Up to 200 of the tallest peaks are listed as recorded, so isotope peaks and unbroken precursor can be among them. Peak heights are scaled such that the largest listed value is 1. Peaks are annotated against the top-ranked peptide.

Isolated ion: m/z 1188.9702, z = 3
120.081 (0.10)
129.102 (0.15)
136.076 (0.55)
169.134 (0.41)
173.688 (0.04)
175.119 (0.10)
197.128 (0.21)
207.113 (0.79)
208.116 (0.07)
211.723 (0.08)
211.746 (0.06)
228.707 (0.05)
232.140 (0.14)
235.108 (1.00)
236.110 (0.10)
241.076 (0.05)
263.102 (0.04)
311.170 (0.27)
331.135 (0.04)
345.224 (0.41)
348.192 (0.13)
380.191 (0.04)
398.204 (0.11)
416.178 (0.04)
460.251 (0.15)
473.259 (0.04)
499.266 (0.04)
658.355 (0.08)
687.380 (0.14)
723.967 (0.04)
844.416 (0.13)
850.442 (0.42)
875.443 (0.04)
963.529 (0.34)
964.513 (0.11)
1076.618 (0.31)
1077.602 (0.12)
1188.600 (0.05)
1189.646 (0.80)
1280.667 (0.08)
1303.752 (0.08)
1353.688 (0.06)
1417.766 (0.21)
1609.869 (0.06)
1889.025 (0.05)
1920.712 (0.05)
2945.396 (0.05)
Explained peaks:
  175.119 y1
  232.140 y2
  345.224 y3
  460.251 y4
  687.380 y6
  850.442 y7
  963.529 y8
  1076.618 y9
  1303.752 y11
  1417.766 y12
  1889.025 y16
  1280.667 y23^2
  235.108 b2
  348.192 b3
  658.355 b6
  473.259 y8-H2O^2
  875.443 b8-NH3
  207.113 a2
  169.134 internal-PV-CO
  197.128 internal-PV
  311.170 internal-PVN
  398.204 internal-PVNS
  120.081 imm F
  136.076 imm Y
  208.116 a2 13C
  236.110 b2 13C
Best match: AYLPVNSFLGETVDGIKETINNLLLYNIDLGR 90%
Elemental formula: C162H258N40O50 | Explained intensity: 75% | Protein match: Ribosomal protein L11 methyltransferase (prmA, P54460) | Position in protein: 66-97 | Protein's organism: Bacillus subtilis | Measured neutral mass: 3563.889 Da | Residues the ladder does not order: A1-Y2, P4-N6, S7-L9, G10-I16, K17-I20, N22-L23, N27-I28

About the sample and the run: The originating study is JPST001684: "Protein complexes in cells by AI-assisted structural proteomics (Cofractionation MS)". The sample was sourced from Bacillus subtilis subsp. subtilis str. 168. Conditions of this sample: strain: 168. Enzyme: trypsin. Run on Q Exactive.